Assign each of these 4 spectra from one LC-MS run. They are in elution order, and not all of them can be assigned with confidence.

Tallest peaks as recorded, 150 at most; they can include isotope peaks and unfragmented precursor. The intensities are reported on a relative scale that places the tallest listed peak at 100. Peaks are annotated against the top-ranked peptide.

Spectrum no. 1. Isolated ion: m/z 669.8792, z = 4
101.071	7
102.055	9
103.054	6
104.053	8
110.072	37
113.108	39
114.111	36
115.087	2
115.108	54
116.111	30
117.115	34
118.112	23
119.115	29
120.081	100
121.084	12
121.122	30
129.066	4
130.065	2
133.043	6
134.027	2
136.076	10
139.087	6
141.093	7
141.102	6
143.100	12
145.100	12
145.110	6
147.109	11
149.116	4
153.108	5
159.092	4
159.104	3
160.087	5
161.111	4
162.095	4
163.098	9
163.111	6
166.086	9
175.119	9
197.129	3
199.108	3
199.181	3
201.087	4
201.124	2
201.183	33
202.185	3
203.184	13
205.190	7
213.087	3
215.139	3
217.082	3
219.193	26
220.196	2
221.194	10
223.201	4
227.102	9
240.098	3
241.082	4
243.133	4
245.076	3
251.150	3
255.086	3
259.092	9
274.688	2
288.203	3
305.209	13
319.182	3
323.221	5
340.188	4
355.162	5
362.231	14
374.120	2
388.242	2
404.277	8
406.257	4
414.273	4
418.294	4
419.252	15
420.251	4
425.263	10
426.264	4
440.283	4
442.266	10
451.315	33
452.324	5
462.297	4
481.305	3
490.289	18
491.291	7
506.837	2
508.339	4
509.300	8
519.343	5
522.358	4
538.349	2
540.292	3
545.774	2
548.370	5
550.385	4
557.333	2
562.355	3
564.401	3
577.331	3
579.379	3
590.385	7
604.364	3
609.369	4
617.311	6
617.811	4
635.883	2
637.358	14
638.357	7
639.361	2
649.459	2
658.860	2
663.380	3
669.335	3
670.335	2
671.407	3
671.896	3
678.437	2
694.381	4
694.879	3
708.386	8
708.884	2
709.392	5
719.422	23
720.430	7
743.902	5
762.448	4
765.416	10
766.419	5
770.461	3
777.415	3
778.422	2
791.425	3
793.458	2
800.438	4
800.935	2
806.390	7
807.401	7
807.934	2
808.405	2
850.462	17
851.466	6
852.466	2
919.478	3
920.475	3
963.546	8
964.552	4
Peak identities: 102.055 -> immonium E | 104.053 -> immonium M | 113.108 -> reporter ion | 114.111 -> reporter ion | 115.108 -> reporter ion | 116.111 -> reporter ion | 117.115 -> reporter ion | 118.112 -> reporter ion | 119.115 -> reporter ion | 121.122 -> reporter ion | 305.209 -> intact tag | 406.257 -> b1 | 451.315 -> y1 | 506.837 -> y3(2+) | 519.343 -> b2 | 562.355 -> y4-H2O(2+) | 590.385 -> b3 | 635.883 -> y5(2+) | 719.422 -> b4 | 720.430 -> b4 iso1 | 791.425 -> y8-H2O(2+) | 800.438 -> y8(2+) | 800.935 -> y8(2+) iso1 | 850.462 -> b5 | 851.466 -> b5 iso1 | 852.466 -> b5 iso2 | 963.546 -> b6 | 964.552 -> b6 iso1
Interpretation: (itraq8)-TLAEMLLQ(deam)EAEEEK(itraq8)K(itraq8) at M+1
Confidence: medium, 65%
Next best: (itraq8)-TLAEMLLQEAEEEK(itraq8)K(itraq8) at M+2, very low, 25%
Precursor neutral mass: 2675.488 Da (M+1 peak)

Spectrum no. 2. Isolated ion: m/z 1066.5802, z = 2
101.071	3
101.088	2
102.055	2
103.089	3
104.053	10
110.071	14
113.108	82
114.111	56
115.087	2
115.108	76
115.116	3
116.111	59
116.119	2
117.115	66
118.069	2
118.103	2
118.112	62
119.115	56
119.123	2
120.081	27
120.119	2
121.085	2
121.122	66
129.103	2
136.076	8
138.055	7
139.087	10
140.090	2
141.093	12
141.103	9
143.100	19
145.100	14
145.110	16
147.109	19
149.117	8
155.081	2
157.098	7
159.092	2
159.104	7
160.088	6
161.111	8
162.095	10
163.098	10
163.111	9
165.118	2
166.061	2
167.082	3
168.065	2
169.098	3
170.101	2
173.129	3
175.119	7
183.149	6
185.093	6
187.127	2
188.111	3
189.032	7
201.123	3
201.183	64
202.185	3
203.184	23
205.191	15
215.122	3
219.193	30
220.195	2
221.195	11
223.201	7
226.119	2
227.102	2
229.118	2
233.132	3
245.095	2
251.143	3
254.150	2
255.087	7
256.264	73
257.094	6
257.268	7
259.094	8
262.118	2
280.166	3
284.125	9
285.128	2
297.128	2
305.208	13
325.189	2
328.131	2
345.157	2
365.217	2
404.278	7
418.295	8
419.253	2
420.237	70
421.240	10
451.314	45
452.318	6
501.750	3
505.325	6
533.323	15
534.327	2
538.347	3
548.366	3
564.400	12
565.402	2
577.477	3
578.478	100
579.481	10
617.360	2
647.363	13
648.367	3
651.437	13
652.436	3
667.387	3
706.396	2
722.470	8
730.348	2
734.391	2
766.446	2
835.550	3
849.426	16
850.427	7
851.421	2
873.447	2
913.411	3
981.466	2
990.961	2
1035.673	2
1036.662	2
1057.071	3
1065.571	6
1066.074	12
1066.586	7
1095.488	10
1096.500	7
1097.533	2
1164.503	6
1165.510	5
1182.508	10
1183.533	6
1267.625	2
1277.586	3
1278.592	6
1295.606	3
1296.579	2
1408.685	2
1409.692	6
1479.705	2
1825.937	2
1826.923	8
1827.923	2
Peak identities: 104.053 -> immonium M | 113.108 -> reporter ion | 114.111 -> reporter ion | 115.108 -> reporter ion | 115.116 -> reporter ion | 116.111 -> reporter ion | 116.119 -> reporter ion | 117.115 -> reporter ion | 118.103 -> reporter ion | 118.112 -> reporter ion | 119.115 -> reporter ion | 120.119 -> reporter ion | 121.122 -> reporter ion | 420.237 -> b1 | 421.240 -> b1 iso1 | 451.314 -> y1 | 452.318 -> y1 iso1 | 505.325 -> a2 | 533.323 -> b2 | 534.327 -> b2 iso1 | 564.400 -> y2 | 565.402 -> y2 iso1 | 647.363 -> b3 | 648.367 -> b3 iso1 | 651.437 -> y3 | 652.436 -> y3 iso1 | 706.396 -> a4 | 722.470 -> y4 | 734.391 -> b4 | 835.550 -> y5 | 849.426 -> b5 | 850.427 -> b5 iso1 | 1035.673 -> y7 | 1057.071 -> p-NH3(2+) | 1065.571 -> p(2+) | 1066.074 -> p(2+) iso1 | 1095.488 -> b7 | 1096.500 -> b7 iso1 | 1164.503 -> b8-H2O | 1165.510 -> b8-H2O iso1 | 1182.508 -> b8 | 1277.586 -> b9-H2O | 1278.592 -> b9-NH3 | 1295.606 -> b9 | 1408.685 -> b10 | 1409.692 -> b10 iso1 | 1479.705 -> b11
Interpretation: (itraq8)-DLNSDMDSILASLK(itraq8) at M+2
Confidence: high, 99%
Calculated monoisotopic mass: 2129.1499 Da; Share of listed intensity explained: 52%; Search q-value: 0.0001; Precursor neutral mass: 2131.146 Da (M+2 peak)

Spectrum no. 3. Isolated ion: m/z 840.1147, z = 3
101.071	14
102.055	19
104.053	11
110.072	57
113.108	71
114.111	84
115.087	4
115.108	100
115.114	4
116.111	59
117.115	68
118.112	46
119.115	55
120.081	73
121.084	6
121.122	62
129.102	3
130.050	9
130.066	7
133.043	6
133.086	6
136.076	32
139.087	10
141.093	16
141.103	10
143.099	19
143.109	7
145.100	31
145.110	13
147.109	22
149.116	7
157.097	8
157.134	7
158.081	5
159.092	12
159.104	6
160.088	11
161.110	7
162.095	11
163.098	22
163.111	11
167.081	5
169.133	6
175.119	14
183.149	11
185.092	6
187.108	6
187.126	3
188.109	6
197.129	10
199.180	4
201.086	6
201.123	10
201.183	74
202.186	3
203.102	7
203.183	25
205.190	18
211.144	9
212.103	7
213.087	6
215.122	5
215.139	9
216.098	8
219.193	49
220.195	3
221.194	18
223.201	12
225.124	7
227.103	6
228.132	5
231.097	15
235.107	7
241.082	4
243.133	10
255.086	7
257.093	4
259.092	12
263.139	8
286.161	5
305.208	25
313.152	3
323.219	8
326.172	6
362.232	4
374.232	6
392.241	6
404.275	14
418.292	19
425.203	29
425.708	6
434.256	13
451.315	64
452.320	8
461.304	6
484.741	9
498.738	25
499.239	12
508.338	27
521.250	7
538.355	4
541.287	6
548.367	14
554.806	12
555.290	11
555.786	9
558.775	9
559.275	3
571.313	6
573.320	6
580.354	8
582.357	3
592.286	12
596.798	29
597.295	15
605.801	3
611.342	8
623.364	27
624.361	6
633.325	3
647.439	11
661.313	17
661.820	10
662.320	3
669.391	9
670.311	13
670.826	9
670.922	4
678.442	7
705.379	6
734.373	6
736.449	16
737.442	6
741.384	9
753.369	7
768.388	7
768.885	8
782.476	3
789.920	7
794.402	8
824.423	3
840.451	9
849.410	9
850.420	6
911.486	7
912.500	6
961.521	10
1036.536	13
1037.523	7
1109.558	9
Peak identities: 102.055 -> immonium E | 110.072 -> immonium H | 113.108 -> reporter ion | 114.111 -> reporter ion | 115.108 -> reporter ion | 115.114 -> reporter ion | 116.111 -> reporter ion | 117.115 -> reporter ion | 118.112 -> reporter ion | 119.115 -> reporter ion | 121.122 -> reporter ion | 136.076 -> immonium Y | 286.161 -> b2(2+) | 425.203 -> b4(2+) | 425.708 -> b4(2+) iso1 | 434.256 -> b1 | 451.315 -> y1 | 452.320 -> y1 iso1 | 498.738 -> b5(2+) | 499.239 -> b5(2+) iso1 | 508.338 -> y2 | 555.290 -> b6(2+) | 555.786 -> b6(2+) iso1 | 571.313 -> b2 | 596.798 -> b7-H2O(2+) | 597.295 -> b7-H2O(2+) iso1 | 605.801 -> b7(2+) | 623.364 -> y3 | 661.313 -> b8-H2O(2+) | 661.820 -> b8-H2O(2+) iso1 | 662.320 -> b8-H2O(2+) iso2 | 734.373 -> b3 | 736.449 -> y4 | 768.388 -> b10-H2O(2+) | 768.885 -> b10-H2O(2+) iso1 | 849.410 -> b4 | 850.420 -> b4 iso1 | 1109.558 -> b6
Interpretation: (itraq8)-EHYDFLTELTEVLN(deam)GK(itraq8) at M+1
Confidence: very low, 30%
Next best: something unlisted, medium, 70%
Precursor neutral mass: 2517.322 Da (M+1 peak)

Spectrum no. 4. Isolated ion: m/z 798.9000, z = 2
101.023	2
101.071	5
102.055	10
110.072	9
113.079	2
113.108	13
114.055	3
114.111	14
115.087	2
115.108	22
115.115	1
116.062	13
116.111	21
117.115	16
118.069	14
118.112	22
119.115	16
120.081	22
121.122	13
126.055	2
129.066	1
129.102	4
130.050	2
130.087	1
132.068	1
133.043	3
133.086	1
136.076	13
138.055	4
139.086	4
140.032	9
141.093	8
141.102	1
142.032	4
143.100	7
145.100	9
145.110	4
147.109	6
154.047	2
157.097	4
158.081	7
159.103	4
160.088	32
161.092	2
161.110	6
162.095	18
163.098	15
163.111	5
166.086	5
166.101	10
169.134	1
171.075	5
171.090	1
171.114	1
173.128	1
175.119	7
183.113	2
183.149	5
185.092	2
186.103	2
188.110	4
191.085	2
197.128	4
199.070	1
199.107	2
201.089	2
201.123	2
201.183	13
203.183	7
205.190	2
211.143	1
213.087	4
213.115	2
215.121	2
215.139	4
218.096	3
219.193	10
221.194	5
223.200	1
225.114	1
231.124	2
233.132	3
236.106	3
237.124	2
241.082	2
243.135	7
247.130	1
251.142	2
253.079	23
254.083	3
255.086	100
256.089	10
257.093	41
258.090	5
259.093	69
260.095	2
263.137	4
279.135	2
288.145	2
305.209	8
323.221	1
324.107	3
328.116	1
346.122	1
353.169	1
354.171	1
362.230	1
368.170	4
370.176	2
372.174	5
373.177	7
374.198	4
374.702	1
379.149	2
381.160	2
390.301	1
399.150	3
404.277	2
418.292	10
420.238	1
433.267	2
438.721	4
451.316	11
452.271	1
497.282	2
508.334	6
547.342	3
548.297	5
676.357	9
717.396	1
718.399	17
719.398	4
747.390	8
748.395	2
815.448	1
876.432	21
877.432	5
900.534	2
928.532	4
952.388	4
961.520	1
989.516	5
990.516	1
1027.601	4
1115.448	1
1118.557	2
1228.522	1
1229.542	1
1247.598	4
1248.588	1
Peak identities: 101.071 -> immonium Q | 102.055 -> immonium E | 113.108 -> reporter ion | 114.111 -> reporter ion | 115.108 -> reporter ion | 115.115 -> reporter ion | 116.111 -> reporter ion | 117.115 -> reporter ion | 118.112 -> reporter ion | 119.115 -> reporter ion | 121.122 -> reporter ion | 166.086 -> y1 | 237.124 -> y2 | 305.209 -> intact tag | 362.230 -> b1 | 433.267 -> b2 | 548.297 -> b3 | 676.357 -> b4 | 719.398 -> a5 | 747.390 -> b5 | 748.395 -> b5 iso1 | 876.432 -> b6 | 877.432 -> b6 iso1 | 961.520 -> a7 | 989.516 -> b7 | 990.516 -> b7 iso1 | 1118.557 -> b8 | 1247.598 -> b9
Interpretation: (itraq8)-GADQAELEEIAF
Confidence: fairly high, 90%
Calculated monoisotopic mass: 1595.7986 Da; Share of listed intensity explained: 24%; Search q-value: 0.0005; Precursor neutral mass: 1595.785 Da; Termini: one end was not made by the enzyme

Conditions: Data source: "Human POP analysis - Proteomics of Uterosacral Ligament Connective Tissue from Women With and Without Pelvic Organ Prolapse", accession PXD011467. The sample analysed here came from Homo sapiens. The digest was prepared with trypsin. The spectra were recorded on Q Exactive.